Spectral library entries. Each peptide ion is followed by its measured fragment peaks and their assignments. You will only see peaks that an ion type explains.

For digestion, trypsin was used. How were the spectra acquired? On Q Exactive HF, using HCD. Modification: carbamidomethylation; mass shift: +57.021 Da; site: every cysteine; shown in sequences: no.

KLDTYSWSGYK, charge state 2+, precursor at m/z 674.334
129.1020	100	y1-H2O
130.0860	12	y1-NH3
136.0753	25	imm(Y)
147.1124	18	y1
159.0906	4	imm(W)
224.1742	6	b2-H2O
225.1590	4	b2-NH3
242.1848	10	b2
310.1743	5	y2
339.2012	4	b3-H2O
357.2119	8	b3
367.1947	11	y3
454.2279	16	y4
640.3083	9	y5
665.3237	5	p-H2O(2+)
665.8209	11	p-NH3(2+)
727.3408	14	y6
890.4029	10	y7
991.4533	15	y8
1106.4702	35	y9
1201.5372	5	b10
1219.5583	19	y10
Certainty: 0.99

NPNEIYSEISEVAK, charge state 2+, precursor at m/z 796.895
129.1019	33	y1-H2O
136.0753	48	imm(Y)
147.1127	28	y1
184.1075	24	a2
195.0759	31	b2-NH3
212.1024	76	b2
218.1495	41	y2
244.0923	33	internal NE
308.1346	16	b3-H2O
309.1179	44	b3-NH3
317.2180	26	y3
341.1452	54	internal PNE
357.1757	30	internal NEI
438.1599	50	b4-NH3
446.2612	16	y4
455.1858	61	b4
533.2943	40	y5
551.2452	19	b5-NH3
568.2740	18	b5
646.3795	20	y6
775.4220	16	y7
862.4510	66	y8
1025.5126	100	y9
1138.5989	42	y10
1267.6342	30	y11
1381.6860	16	y12
Certainty: 0.99

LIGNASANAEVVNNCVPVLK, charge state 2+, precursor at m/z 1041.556
129.1016	7	y1-H2O
147.1120	10	y1
172.0711	7	internal GN
197.1277	12	internal VP
199.1797	22	a2
227.1749	12	b2
243.1078	11	internal GNA
260.1958	20	y2
310.2111	10	internal PVL
356.1919	12	internal IGNA
456.3159	100	y4
469.2787	8	b5
555.3842	6	y5
943.4992	19	y8
1141.6407	14	y10
1270.6781	14	y11
1341.7168	10	y12
1455.7567	11	y13
1526.7871	6	y14
1527.7871	7	y14 isotope
1613.8325	10	y15
Certainty: 0.99